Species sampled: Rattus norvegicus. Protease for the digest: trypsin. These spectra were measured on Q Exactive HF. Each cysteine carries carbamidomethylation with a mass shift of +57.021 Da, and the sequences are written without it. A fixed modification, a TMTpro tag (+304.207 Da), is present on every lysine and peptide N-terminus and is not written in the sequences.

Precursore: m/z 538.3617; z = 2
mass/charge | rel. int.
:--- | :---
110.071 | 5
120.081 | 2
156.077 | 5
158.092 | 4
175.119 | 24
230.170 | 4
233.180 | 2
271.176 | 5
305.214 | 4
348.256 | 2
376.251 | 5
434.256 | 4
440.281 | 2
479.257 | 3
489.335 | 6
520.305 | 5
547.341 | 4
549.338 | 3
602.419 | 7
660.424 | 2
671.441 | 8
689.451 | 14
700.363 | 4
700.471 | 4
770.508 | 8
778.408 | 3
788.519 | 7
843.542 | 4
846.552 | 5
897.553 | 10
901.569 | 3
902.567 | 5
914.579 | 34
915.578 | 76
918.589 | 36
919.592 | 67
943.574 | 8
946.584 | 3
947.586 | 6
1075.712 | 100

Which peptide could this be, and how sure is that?
1. ALLSVLR [secure, 99%]

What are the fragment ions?
1075.712 precursor
175.119 y1
689.451 b4
770.508 b5-H2O
671.441 b4-H2O
602.419 b3
788.519 b5
489.335 b2
376.251 b1
271.176 y2-NH3
305.214 intact tag
158.092 y1-NH3
700.471 y6
348.256 a1

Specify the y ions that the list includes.
y1 and y6.

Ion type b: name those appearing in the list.
b1, b2, b3, b4 and b5.